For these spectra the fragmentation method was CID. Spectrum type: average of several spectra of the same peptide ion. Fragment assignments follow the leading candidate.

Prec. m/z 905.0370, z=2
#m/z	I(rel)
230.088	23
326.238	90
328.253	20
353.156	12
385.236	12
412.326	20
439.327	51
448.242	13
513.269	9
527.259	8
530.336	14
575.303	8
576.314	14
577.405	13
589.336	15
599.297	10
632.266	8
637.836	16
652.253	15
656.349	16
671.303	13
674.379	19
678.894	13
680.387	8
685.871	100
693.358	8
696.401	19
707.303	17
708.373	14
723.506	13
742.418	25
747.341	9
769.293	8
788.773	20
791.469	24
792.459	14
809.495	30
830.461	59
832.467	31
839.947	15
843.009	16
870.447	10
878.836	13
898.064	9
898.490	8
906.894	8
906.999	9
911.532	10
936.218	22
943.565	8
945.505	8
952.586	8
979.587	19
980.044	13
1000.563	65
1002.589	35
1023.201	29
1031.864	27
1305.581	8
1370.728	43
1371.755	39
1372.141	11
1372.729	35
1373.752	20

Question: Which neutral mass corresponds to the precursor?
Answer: Using (m/z − 1.00728) × 2, the mass is 1808.059 Da.

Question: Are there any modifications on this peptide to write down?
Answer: Yes, namely carbamidomethylation on C6.

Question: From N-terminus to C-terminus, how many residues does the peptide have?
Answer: Its length is 17 residues.

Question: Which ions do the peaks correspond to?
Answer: y5 = 575.303 | y6 +V = 674.379 | y8 +GV = 830.461 | y9 +I = 943.565 | y10 +G = 1000.563 | y13 +PC(cam)I = 1370.728 | y13^2 = 685.871 | y14^2 +L = 742.418 | b3 +LLV = 326.238 | b4 +L = 439.327 | b6 +PC(cam) = 696.401 | b7 +I = 809.495 | b9 +GI = 979.587 | y6-H2O = 656.349 | y16-NH3^2 = 839.947 | b7-H2O = 791.469 | internal-VTLA = 385.236 | b7-H2O isotope = 792.459

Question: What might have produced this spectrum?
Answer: LLVLPC(cam)IGIGVVTLADR - 0.99

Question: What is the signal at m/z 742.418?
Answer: The peak at m/z 742.418 belongs to y14^2, i.e. the last 14 residues (LPCIGIGVVTLADR), charge 2+.

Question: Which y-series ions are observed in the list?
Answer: y5, y6, y8, y9, y10, y13 and y14.